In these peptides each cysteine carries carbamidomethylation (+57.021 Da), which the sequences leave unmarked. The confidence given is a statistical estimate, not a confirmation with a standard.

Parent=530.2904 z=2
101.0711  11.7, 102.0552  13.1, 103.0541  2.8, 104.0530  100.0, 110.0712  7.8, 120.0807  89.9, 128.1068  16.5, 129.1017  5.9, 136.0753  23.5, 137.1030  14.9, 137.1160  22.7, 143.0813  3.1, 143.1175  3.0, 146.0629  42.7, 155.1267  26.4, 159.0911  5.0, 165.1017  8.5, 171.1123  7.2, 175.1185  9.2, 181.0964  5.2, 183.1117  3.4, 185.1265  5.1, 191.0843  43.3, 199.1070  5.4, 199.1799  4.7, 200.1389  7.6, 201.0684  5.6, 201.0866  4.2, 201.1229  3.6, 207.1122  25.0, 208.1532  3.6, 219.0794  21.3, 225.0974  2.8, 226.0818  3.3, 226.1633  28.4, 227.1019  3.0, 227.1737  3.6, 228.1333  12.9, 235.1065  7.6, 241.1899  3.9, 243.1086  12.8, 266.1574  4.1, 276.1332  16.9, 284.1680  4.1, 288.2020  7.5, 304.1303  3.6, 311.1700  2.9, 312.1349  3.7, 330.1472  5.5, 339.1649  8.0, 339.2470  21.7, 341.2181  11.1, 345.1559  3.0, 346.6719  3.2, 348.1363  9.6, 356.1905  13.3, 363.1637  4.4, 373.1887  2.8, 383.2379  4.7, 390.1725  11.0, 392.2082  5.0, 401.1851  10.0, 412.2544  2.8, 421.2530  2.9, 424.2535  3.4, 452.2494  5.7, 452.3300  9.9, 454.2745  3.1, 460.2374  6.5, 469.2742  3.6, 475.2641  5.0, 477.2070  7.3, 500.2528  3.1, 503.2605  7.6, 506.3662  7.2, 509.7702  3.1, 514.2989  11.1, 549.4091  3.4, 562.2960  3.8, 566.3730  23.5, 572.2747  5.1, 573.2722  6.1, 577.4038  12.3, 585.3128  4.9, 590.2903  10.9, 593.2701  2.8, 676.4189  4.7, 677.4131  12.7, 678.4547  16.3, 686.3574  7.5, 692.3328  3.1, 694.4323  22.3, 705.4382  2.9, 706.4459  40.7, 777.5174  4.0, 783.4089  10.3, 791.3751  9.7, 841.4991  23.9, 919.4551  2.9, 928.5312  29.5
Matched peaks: y1 155.1267; y2 226.1633; y3 339.2470; y4 452.3300; y5 566.3730; y6 694.4323; y7 841.4991; y7 2+ 421.2530; y8 928.5312; b2 219.0794; y1-H2O 137.1160; y2-H2O 208.1532; b2-H2O 201.0684; b3-H2O 348.1363; a2 191.0843; LA internal 185.1265; LL-CO internal 199.1799; NL-CO internal 200.1389; SF-CO internal 207.1122; LL internal 227.1737; NL internal 228.1333; SF internal 235.1065; QN internal 243.1086; FQ internal 276.1332; NLL internal 341.2181; SFQ-H2O internal 345.1559; QNL internal 356.1905; SFQ internal 363.1637; FQN internal 390.1725; NLLA internal 412.2544; QNLL internal 469.2742; SFQN internal 477.2070; FQNL internal 503.2605; Imm-Q 101.0711; Imm-M 104.0530; Imm-F 120.0807
Ranked matches:
* MSFQNLLAK(+8) [0.99]
Molecular formula: C41[13C]6H78N10[15N]2O13S | Calculated monoisotopic mass: 1058.5674 Da | Error: -1.1 ppm | Share of listed intensity explained: 58% | Cleavages seen: 8 of 8 | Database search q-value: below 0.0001 | Protein's organism: Homo sapiens | Neutral mass: 1058.566 Da | Residues whose order the peaks leave open: none

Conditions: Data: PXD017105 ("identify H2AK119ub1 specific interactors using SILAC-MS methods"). The sample was sourced from Homo sapiens. Sample details: strain: HEK293T; material: nuclear extract pull-down; extract: mononucleosome pull-down, in-gel digest; bait: H2AK119ub1 mononucleosome and unmodified H2A mononucleosome mixed. Proteolysis was carried out with trypsin. MS/MS on Q Exactive, fragmentation by HCD.